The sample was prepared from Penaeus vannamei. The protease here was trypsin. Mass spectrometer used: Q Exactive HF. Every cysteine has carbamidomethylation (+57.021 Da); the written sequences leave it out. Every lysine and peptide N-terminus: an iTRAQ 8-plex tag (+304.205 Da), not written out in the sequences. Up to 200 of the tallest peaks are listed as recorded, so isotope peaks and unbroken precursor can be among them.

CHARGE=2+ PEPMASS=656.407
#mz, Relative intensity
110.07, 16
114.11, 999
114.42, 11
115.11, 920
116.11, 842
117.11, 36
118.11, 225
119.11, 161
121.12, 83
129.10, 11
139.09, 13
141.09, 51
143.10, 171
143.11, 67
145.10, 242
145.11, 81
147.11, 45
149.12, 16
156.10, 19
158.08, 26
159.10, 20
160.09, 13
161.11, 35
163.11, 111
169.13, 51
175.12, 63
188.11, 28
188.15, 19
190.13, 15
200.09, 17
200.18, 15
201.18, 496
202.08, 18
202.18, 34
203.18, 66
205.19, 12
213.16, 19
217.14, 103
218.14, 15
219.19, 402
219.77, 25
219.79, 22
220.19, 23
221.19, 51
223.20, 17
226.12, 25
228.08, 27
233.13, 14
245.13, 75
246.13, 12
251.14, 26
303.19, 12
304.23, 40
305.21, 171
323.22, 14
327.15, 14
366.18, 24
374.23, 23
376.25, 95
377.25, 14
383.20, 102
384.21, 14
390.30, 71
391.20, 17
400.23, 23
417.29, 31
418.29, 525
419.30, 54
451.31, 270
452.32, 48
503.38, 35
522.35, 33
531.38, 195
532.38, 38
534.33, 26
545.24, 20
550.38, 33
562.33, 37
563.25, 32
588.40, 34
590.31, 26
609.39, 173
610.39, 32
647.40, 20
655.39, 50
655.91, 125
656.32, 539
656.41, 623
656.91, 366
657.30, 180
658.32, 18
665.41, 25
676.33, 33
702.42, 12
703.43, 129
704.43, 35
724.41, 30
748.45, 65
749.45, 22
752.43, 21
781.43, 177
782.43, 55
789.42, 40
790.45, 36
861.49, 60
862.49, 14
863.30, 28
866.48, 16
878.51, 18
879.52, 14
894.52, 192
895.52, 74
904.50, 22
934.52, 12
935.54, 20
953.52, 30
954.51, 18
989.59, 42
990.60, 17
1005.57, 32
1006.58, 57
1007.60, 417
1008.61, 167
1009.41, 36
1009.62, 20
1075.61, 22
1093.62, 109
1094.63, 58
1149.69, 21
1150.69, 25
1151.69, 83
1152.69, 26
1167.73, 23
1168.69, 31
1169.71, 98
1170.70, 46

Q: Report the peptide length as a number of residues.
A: It contains 7 residues.

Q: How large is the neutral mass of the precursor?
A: 1310.799 Da. Working: subtract the proton mass 1.00728 from the m/z, then multiply by 2.

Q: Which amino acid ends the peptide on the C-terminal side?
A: Lysine, K.

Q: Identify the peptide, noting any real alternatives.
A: LIGDSAK
How sure: almost certain, 99%
Not ruled out: none close

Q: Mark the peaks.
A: 114.11 = reporter, 115.11 = reporter, 116.11 = reporter, 117.11 = reporter, 118.11 = reporter, 119.11 = reporter, 121.12 = reporter, 305.21 = intact tag, 390.30 = a1, 418.29 = b1, 419.30 = b1 isotope, 451.31 = y1, 452.32 = y1 isotope, 503.38 = a2, 522.35 = y2, 531.38 = b2, 532.38 = b2 isotope, 588.40 = b3, 609.39 = y3, 610.39 = y3 isotope, 647.40 = parent-H2O++, 656.41 = parent++, 656.91 = parent++ isotope, 703.43 = b4, 704.43 = b4 isotope, 724.41 = y4, 781.43 = y5, 782.43 = y5 isotope, 790.45 = b5, 861.49 = b6, 862.49 = b6 isotope, 894.52 = y6, 895.52 = y6 isotope

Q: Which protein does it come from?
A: Bip (C7M84_015661, A0A423SQ51), residues 90 to 96; the same sequence is also encoded elsewhere (other genes: 2).